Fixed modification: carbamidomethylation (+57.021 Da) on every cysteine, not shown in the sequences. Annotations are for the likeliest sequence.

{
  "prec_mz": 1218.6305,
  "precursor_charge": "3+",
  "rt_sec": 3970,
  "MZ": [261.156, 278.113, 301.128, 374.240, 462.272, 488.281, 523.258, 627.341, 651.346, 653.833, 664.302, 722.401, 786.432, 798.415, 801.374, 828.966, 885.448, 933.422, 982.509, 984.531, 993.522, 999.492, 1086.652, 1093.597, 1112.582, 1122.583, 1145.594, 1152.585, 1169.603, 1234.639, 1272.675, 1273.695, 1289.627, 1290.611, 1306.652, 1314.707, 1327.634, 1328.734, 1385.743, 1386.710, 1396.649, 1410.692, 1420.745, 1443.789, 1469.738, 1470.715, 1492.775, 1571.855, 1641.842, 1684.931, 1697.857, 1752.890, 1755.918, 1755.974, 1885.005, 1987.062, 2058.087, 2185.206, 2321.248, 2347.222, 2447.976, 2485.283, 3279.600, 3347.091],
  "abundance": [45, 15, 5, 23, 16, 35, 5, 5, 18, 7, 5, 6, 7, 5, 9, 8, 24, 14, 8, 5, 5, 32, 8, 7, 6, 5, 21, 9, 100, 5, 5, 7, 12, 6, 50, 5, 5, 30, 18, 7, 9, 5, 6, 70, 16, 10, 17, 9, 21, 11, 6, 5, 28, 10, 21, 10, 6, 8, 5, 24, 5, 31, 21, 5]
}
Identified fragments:
* 261.156 = y2 +NK
* 374.240 = y3 +L
* 488.281 = y4 +N
* 651.346 = y5 +Y
* 798.415 = y6 +F
* 885.448 = y7 +S
* 999.492 = y8 +N
* 1112.582 = y9 +I
* 1169.603 = y10 +G
* 1306.652 = y11 +H
* 653.833 = y11^2
* 462.272 = b4
* 1086.652 = b9
* 1443.789 = b12 +IED
* 722.401 = b12^2
* 1571.855 = b13 +Q
* 786.432 = b13^2
* 1684.931 = b14 +L
* 1755.974 = b15 +A
* 1885.005 = b16 +E
* 2485.283 = b21
* 1289.627 = y11-NH3
* 1410.692 = y24-NH3^2
* 984.531 = b17-H2O^2
* 1234.639 = b21-NH3^2
* 278.113 = internal YN
* 301.128 = internal YH
Putative peptide: VAKYNQLLRIEDQLAETAQYHGINSFYNLNK, probability 0.99
Molecular formula: C164H253N45O50
Error: +1.6 ppm
Matched intensity: 60%
Backbone bonds with an ion: 17 of 30
Precursor neutral mass: 3652.870 Da
Order not fixed by the main ion series: V1-Y4, N5-R9, I10-D12, T17-Y20, N30-K31

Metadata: The sample: organism: Bacillus sp. For digestion, trypsin was used.